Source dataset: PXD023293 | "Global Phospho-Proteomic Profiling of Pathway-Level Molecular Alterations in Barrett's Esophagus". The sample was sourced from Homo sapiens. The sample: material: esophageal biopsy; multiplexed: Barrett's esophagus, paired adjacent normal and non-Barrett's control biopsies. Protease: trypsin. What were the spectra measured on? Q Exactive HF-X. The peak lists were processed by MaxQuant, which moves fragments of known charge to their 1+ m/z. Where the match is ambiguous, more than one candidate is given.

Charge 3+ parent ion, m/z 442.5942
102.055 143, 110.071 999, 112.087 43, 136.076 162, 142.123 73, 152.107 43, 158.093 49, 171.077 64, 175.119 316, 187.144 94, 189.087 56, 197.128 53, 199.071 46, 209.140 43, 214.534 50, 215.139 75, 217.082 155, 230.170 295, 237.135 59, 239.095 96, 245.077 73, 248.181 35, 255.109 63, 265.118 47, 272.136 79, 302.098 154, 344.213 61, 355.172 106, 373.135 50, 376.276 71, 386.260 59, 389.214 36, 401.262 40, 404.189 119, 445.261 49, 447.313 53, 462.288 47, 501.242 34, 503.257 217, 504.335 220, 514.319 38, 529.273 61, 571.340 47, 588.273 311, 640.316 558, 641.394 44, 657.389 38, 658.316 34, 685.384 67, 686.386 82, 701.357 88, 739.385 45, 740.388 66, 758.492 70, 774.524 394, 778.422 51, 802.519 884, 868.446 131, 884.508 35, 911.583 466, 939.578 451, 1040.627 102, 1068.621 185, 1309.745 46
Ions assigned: [(376.28, "y1 +K[TMT6plex]"), (447.31, "y2 +A"), (504.34, "y3 +G"), (641.39, "y4 +H"), (386.26, "b2 +[TMT6plex]-GV"), (514.32, "b4 +GA"), (571.34, "b5 +G"), (685.38, "b6 +N"), (657.39, "a6"), (110.07, "H immonium"), (230.17, "cleaved tag")]
Peptide call: [TMT6plex]-GVGAGNHGAK[TMT6plex]
Confidence: near certain, 99%
Mods: a TMT 6/10/11-plex tag on the N-terminus and a TMT 6/10/11-plex tag on K10; Molecular formula: C51[13C]8H98N16[15N]2O16; Theoretical neutral mass: 1324.7617 Da; Backbone bonds with an ion: 7 of 9; Organism: Homo sapiens; Order not fixed by the main ion series: G1-V2, G3-A4